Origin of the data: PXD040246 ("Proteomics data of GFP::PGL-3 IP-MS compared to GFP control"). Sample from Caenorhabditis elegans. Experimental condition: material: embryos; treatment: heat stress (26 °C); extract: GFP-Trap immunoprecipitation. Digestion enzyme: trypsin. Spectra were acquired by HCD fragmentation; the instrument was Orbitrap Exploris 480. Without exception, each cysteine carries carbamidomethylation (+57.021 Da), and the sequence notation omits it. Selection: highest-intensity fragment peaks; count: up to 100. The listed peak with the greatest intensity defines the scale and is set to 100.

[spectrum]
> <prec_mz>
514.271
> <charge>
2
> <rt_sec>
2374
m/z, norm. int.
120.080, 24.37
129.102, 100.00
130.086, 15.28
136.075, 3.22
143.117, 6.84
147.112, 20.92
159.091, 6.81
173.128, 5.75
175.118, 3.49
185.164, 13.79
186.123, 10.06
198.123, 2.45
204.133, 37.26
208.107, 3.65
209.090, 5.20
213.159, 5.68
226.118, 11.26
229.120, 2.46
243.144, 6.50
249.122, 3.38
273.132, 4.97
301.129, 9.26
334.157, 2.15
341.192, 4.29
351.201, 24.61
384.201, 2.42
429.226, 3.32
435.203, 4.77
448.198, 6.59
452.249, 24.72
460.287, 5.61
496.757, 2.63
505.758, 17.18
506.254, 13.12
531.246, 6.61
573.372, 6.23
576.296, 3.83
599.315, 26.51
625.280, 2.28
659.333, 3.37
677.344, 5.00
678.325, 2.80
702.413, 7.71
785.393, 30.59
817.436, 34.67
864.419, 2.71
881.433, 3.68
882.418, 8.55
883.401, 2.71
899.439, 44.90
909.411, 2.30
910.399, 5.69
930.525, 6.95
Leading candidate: KNWFTFGK, 0.99
PTMs: none | Chemical formula: C51H70N12O11 | Bonds covered: 7 of 7 | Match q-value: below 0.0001
Ion assignments: 147.112 is y1, 204.133 is y2, 351.201 is y3, 452.249 is y4, 599.315 is y5, 785.393 is y6, 899.439 is y7, 243.144 is b2, 429.226 is b3, 576.296 is b4, 677.344 is b5, 881.433 is b7, 129.102 is y1-18, 130.086 is y1-17, 186.123 is y2-18, 384.201 is y6-18^2+, 882.418 is y7-17, 226.118 is b2-17, 659.333 is b5-18, 505.758 is p-17^2+, 249.122 is int FT, 273.132 is int NW-28, 301.129 is int NW, 334.157 is int WF, 435.203 is int WFT, 448.198 is int NWF, 120.080 is imm. F, 159.091 is imm. W